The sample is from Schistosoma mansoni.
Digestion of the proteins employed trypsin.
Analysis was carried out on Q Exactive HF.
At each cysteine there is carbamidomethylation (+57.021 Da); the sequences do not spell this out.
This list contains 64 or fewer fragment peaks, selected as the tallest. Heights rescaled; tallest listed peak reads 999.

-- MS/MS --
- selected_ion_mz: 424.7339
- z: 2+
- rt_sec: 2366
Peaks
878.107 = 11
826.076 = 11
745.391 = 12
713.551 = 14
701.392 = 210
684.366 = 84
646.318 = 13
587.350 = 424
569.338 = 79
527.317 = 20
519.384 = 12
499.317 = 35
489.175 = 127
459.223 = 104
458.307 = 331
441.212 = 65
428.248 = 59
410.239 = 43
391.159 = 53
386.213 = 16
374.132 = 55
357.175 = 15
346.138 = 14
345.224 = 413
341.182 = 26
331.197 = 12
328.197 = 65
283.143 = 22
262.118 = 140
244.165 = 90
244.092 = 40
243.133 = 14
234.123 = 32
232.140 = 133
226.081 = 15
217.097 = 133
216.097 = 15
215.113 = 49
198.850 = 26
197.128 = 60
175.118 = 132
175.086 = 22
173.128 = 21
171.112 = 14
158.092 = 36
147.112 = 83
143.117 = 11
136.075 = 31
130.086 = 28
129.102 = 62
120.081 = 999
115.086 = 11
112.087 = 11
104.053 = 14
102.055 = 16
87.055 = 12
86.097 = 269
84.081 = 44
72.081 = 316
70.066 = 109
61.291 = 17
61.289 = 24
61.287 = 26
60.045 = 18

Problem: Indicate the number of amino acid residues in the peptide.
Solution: Peptide length = 7 residues.

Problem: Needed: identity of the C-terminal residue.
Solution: Arginine, symbol R.

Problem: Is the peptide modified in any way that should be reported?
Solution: No, nothing to report.

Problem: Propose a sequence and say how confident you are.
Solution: FNEILGR (confident, 99%)

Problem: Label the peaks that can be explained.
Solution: 175.12 [y1] | 232.14 [y2] | 345.22 [y3] | 458.31 [y4] | 587.35 [y5] | 701.39 [y6] | 262.12 [b2] | 391.16 [b3] | 158.09 [y1-17] | 215.11 [y2-17] | 328.20 [y3-17] | 569.34 [y5-18] | 684.37 [y6-17] | 374.13 [b3-17] | 234.12 [a2] | 143.12 [LG-28 internal] | 171.11 [LG internal] | 216.10 [NE-28 internal] | 226.08 [NE-18 internal] | 243.13 [EI internal] | 244.09 [NE internal] | 357.18 [NEI internal] | 86.10 [immonium L/I] | 87.06 [immonium N] | 102.06 [immonium E] | 112.09 [immonium R-17] | 120.08 [immonium F]

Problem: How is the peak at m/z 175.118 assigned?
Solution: That peak, m/z 175.118, is y1: the last residue (R), charge 1+.

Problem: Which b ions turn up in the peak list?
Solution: b2 and b3.

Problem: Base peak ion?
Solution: The identity of the m/z 120.081 peak is immonium F: the immonium ion of phenylalanine.